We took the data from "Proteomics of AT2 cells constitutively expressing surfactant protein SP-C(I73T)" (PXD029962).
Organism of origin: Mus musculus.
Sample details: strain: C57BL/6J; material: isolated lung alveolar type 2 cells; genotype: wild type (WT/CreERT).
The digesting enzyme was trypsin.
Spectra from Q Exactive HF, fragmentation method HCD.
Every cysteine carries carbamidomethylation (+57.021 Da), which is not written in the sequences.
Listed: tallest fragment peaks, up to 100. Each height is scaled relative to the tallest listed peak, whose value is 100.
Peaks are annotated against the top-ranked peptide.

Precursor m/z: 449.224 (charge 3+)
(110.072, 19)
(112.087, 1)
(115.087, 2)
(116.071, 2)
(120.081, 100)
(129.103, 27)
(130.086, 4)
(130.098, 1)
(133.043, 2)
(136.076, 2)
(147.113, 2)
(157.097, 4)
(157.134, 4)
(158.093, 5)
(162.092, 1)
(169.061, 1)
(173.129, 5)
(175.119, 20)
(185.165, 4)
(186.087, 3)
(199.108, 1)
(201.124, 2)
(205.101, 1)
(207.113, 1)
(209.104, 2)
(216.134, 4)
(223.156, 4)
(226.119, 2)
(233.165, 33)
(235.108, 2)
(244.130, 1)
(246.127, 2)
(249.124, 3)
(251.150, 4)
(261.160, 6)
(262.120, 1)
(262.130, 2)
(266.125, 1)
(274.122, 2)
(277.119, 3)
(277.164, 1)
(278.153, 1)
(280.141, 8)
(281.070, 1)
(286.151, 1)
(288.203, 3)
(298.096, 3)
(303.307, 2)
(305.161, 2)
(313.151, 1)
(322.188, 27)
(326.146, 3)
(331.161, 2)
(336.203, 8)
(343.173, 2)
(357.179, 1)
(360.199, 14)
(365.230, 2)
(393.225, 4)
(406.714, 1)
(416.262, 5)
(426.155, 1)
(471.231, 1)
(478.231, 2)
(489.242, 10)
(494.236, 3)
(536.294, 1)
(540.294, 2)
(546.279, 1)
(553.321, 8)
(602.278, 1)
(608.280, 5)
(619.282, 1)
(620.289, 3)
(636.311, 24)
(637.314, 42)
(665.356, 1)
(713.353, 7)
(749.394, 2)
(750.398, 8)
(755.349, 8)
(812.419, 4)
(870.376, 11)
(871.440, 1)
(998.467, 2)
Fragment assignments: 175.12 [y1+] | 322.19 [y2+] | 494.24 [y4+] | 608.28 [y5+] | 755.35 [y6+] | 870.38 [y7+] | 998.47 [y8+] | 261.16 [b2+] | 158.09 [y1-NH3+] | 305.16 [y2-NH3+] | 233.17 [a2+] | 207.11 [internal FS-CO] | 216.13 [internal SK] | 235.11 [internal FS] | 244.13 [internal KD] | 262.12 [internal FN] | 313.15 [internal SKD-H2O] | 331.16 [internal SKD] | 478.23 [internal FSKD] | 112.09 [Imm-R-NH3] | 120.08 [Imm-F]
Likeliest peptide: IFSKDFNGDFR
Assignment confidence: almost certain
Formula: C62H88N16O18
Matched intensity: 45%
Bond coverage: 8 of 10
From protein: Protein transport protein Sec23B (Sec23b, Q9D662)
Residues: 391-401
Taxon: Mus musculus
Residues whose order the peaks leave open: I1-F2, G8-D9
Apparently also in the isolation window: AAHIFNESLVCHQIR [z=4] - 280.14 [b3+] | 288.20 [y2+] | 393.23 [b4+] | 416.26 [y3+] | 540.29 [b5+] | 553.32 [y4+] | 713.35 [y5+] | 812.42 [y6+]